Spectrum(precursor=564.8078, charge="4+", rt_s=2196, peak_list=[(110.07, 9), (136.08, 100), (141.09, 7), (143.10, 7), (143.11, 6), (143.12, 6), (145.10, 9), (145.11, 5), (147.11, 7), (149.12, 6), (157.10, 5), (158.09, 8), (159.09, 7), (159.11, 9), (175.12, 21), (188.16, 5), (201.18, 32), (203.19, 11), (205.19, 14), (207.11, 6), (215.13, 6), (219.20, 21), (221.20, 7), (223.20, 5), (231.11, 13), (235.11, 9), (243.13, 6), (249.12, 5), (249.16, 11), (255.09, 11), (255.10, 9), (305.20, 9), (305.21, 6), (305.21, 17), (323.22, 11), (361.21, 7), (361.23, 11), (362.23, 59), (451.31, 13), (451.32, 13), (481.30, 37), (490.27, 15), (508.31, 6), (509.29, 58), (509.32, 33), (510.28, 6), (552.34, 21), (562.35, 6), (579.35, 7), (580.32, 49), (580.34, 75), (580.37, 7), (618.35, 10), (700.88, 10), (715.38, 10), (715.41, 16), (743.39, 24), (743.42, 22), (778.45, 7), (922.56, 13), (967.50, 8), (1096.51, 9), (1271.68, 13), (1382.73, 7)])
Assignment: [iTRAQ8plex]-GFAYIEFSDK[iTRAQ8plex]ESVR
Certainty: near certain
Also possible: none close
Error: -1.2 ppm
Share of listed intensity explained: 50%
Cleavages seen: 10 of 13
Taxon: Felis catus
Neutral mass: 2255.202 Da
Order not fixed by the main ion series: F7-D9, S12-V13
Annotation: {"imm(Y)": 136.08, "y1-NH3": 158.09, "y1": 175.12, "int(IE)": 243.13, "tag ion": 305.21, "y3": 361.21, "b1": 362.23, "a2": 481.30, "y4": 490.27, "b2": 509.29, "y6-H2O++": 510.28, "a3": 552.34, "int(K[iTRAQ8plex]E)": 562.35, "b3": 580.34, "y9++": 700.88, "b4": 743.39, "y5": 922.56, "b6-H2O": 967.50, "y8": 1271.68, "y9-H2O": 1382.73}

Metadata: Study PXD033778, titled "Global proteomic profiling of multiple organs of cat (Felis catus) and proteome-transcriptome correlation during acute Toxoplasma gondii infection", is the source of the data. The biological source of the sample is Felis catus. Conditions of this sample: time: 7 days post-infection. The digestion used trypsin. MS/MS acquired on TripleTOF 5600.